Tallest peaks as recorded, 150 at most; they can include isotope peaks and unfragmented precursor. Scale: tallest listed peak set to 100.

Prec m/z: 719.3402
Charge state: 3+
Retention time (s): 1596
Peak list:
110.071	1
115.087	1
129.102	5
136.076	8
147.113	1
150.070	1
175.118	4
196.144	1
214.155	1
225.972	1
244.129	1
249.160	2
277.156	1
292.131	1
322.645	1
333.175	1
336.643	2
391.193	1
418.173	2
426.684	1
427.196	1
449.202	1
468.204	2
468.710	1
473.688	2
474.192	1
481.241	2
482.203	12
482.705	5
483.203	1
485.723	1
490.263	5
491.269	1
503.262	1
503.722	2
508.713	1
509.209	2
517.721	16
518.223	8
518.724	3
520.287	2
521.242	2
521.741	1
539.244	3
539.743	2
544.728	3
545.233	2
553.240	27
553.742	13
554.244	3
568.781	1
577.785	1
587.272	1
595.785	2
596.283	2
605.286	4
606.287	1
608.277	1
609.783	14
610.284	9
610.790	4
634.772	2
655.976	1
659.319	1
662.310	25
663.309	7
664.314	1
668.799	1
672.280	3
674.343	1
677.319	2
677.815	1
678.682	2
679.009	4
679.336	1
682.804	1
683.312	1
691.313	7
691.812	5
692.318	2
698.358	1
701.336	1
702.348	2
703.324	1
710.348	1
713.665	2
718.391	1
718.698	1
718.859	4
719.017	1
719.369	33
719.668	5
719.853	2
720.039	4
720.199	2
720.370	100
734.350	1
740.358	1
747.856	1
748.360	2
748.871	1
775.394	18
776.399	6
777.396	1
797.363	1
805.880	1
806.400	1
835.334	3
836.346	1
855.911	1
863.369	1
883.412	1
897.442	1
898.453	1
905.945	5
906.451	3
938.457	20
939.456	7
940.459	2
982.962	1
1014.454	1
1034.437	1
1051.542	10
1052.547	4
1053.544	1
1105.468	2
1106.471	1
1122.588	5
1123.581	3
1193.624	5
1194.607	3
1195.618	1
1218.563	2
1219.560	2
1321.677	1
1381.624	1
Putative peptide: KDM[Oxidation]SGHYQAALYLGDVSER
Confidence in the match: very high
Runners-up: none found
Modifications: oxidation on M3; Monoisotopic mass: 2155.0004 Da; Error: -0.8 ppm; Share of listed intensity explained: 57%; Backbone bonds with an ion: 14 of 18; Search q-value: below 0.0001
Peak annotations: 110.071 (immonium H) | 136.076 (immonium Y) | 175.118 (y1) | 244.129 (b2) | 249.160 (int LY-CO) | 277.156 (int LY) | 292.131 (int YQ) | 336.643 (b6^2+) | 391.193 (y3) | 418.173 (b7^2+) | 449.202 (int YLGD) | 473.688 (b8-NH3^2+) | 474.192 (b8-NH3^2+ iso1) | 482.203 (b8^2+) | 482.705 (b8^2+ iso1) | 483.203 (b8^2+ iso2) | 490.263 (y4) | 491.269 (y4 iso1) | 508.713 (b9-H2O^2+) | 509.209 (b9-NH3^2+) | 517.721 (b9^2+) | 518.223 (b9^2+ iso1) | 518.724 (b9^2+ iso2) | 544.728 (b10-NH3^2+) | 545.233 (b10-NH3^2+ iso1) | 553.240 (b10^2+) | 553.742 (b10^2+ iso1) | 554.244 (b10^2+ iso2) | 587.272 (y5-H2O) | 605.286 (y5) | 606.287 (y5 iso1) | 608.277 (b6-CH4SO) | 609.783 (b11^2+) | 610.284 (b11^2+ iso1) | 610.790 (b11^2+ iso2) | 662.310 (y6) | 663.309 (y6 iso1) | 664.314 (y6 iso2) | 672.280 (b6) | 682.804 (b12-NH3^2+) | 683.312 (b12-NH3^2+ iso1) | 691.313 (b12^2+) | 691.812 (b12^2+ iso1) | 692.318 (b12^2+ iso2) | 713.665 (parent-NH3^3+) | 734.350 (y13-NH3^2+) | 747.856 (b13^2+) | 748.360 (b13^2+ iso1) | 775.394 (y7) | 776.399 (y7 iso1) | 777.396 (y7 iso2) | 835.334 (b7) | 883.412 (b16^2+) | 938.457 (y8) | 939.456 (y8 iso1) | 940.459 (y8 iso2) | 1014.454 (y18^2+) | 1034.437 (b9) | 1051.542 (y9) | 1052.547 (y9 iso1) | 1053.544 (y9 iso2) | 1105.468 (b10) | 1106.471 (b10 iso1) | 1122.588 (y10) | 1193.624 (y11) | 1218.563 (b11) | 1219.560 (b11 iso1) | 1321.677 (y12) | 1381.624 (b12)

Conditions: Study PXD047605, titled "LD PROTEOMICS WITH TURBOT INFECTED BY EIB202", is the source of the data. The sample material stems from Scophthalmus maximus. The proteins had been digested by trypsin. Mass spectrometer: Q Exactive HF. Fragmentation method: HCD.